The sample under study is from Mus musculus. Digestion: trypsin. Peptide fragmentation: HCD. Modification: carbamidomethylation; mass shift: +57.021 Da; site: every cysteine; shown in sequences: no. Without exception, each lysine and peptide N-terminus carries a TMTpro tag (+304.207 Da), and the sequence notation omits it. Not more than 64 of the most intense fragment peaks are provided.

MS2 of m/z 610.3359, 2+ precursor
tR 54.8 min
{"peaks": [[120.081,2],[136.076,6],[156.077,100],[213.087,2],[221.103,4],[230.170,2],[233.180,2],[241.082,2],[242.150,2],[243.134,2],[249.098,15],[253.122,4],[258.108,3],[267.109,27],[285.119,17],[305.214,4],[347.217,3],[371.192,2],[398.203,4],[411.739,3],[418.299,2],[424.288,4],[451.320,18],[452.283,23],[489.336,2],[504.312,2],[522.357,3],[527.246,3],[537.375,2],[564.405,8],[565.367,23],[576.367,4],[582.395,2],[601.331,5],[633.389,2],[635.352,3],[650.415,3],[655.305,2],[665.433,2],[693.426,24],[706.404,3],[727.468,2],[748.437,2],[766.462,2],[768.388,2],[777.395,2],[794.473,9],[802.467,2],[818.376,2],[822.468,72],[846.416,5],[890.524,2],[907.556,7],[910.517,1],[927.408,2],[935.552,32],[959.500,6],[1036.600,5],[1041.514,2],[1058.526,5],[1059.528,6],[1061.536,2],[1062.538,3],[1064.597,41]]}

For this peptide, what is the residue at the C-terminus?
Histidine (H)

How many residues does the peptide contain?
The peptide has 7 residues.

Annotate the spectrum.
[(120.081, "imm F"), (156.077, "y1+"), (242.150, "internal IQ"), (243.134, "internal EI"), (258.108, "internal QE"), (267.109, "y2-H2O+"), (285.119, "y2+"), (305.214, "whole tag"), (371.192, "internal IQE"), (398.203, "y3+"), (424.288, "a1+"), (452.283, "b1+"), (527.246, "y4+"), (537.375, "a2+"), (565.367, "b2+"), (601.331, "precursor-H2O++"), (655.305, "y5+"), (665.433, "a3+"), (693.426, "b3+"), (768.388, "y6+"), (794.473, "a4+"), (822.468, "b4+"), (907.556, "a5+"), (935.552, "b5+"), (1036.600, "a6+"), (1064.597, "b6+")]

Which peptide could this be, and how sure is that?
FIQEIEH
Confidence: 99%

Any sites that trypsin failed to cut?
No, none.